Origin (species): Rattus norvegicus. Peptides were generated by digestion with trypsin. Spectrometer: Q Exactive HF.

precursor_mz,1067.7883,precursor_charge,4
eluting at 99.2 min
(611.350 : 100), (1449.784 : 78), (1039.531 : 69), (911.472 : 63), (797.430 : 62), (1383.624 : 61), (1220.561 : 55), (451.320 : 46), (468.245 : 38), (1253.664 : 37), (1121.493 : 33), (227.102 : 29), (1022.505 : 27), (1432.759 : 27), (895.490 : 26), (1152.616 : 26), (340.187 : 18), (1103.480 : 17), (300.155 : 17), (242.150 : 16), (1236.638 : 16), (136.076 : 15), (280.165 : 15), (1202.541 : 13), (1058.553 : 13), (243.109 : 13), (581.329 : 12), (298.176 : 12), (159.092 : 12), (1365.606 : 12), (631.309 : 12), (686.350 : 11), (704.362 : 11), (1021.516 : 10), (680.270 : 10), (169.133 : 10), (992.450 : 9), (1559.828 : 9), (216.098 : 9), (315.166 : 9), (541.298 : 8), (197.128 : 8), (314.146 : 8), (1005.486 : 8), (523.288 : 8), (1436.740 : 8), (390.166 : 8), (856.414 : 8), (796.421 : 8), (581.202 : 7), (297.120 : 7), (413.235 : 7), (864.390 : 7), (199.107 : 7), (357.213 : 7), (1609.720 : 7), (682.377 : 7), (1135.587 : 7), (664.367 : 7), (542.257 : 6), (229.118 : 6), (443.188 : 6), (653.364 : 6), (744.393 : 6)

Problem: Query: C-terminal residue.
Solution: It is lysine (K).

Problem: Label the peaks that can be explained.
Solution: 451.320 y1, 611.350 y2, 797.430 y3, 911.472 y4, 1039.531 y5, 1152.616 y6, 1253.664 y7, 1449.784 y9, 300.155 b3, 413.235 b4, 541.298 b5, 704.362 b6, 864.390 b7, 992.450 b8, 1121.493 b9, 1220.561 b10, 1383.624 b11, 1609.720 b13, 1022.505 y5-NH3, 1135.587 y6-NH3, 1236.638 y7-NH3, 1432.759 y9-NH3, 1559.828 y10-H2O, 523.288 b5-H2O, 686.350 b6-H2O, 1103.480 b9-H2O, 1202.541 b10-H2O, 1365.606 b11-H2O, 169.133 PV-CO internal, 197.128 PV internal, 199.107 PE-CO internal, 216.098 TN internal, 227.102 PE internal, 229.118 EV internal, 242.150 LQ internal, 243.109 NQ internal, 280.165 PVT-H2O internal, 298.176 PVT internal, 314.146 ANQ internal, 315.166 TNV internal, 340.187 PEL internal, 390.166 YPE internal, 443.188 EANQ internal, 468.245 PELQ internal, 581.202 YC(+57.02)QE internal, 581.329 PELQI internal, 653.364 PVTIQN internal, 682.377 PELQIT internal, 136.076 imm. Y, 159.092 imm. W

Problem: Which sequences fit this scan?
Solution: EGILQYC(+57.02)QEVYPELQITNVVEANQPVTIQNWC(+57.02)K(+304.21)
Estimated confidence: 0.99